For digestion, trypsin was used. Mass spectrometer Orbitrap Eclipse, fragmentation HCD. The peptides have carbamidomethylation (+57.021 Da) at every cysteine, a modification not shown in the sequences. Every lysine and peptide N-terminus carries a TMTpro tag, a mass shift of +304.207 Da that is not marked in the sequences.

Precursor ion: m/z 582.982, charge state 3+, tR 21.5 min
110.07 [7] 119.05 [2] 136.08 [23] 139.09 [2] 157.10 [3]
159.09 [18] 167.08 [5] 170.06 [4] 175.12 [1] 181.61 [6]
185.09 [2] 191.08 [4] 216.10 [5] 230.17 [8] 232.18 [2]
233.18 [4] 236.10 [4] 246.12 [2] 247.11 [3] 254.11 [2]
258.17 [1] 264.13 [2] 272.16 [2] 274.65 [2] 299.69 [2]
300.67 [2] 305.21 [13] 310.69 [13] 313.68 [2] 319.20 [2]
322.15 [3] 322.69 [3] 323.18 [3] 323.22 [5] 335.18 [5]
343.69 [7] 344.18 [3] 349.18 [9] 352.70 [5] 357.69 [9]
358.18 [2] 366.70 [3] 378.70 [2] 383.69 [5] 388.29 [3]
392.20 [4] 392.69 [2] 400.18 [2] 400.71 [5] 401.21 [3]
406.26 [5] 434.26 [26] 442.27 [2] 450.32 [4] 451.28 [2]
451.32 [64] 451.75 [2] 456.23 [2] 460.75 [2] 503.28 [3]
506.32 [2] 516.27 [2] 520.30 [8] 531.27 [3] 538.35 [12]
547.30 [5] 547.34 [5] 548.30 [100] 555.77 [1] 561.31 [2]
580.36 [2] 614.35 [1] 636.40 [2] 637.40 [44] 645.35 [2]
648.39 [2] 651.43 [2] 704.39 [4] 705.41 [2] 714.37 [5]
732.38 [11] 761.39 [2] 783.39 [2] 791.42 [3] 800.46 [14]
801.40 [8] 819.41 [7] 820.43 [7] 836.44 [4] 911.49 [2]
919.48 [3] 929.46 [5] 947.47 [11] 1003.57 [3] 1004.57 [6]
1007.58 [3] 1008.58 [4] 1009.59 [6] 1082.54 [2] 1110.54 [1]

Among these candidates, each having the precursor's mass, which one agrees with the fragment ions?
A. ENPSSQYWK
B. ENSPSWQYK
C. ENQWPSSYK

Candidate A. Matched b and y fragment ions: 11 for A, 5 for B and 3 for C.

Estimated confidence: very strong
Peak labels:
- y1, 451.32
- y2, 637.40
- y2(2+), 319.20
- y3, 800.46
- b1, 434.26
- b2, 548.30
- b3, 645.35
- b4, 732.38
- b5, 819.41
- b6, 947.47
- b7, 1110.54
- y2-17(2+), 310.69
- y4-17, 911.49
- b2-17, 531.27
- b4-18, 714.37
- b5-18, 801.40
- b6-18, 929.46
- a1, 406.26
- a2, 520.30
- a4, 704.39
- a5, 791.42
- a6, 919.48
- a7, 1082.54
- int(PS-28), 157.10
- int(PS-18), 167.08
- int(PS), 185.09
- int(SQ), 216.10
- int(PSSQ), 400.18
- Imm-Y, 136.08
- Imm-W, 159.09
- intact tag, 305.21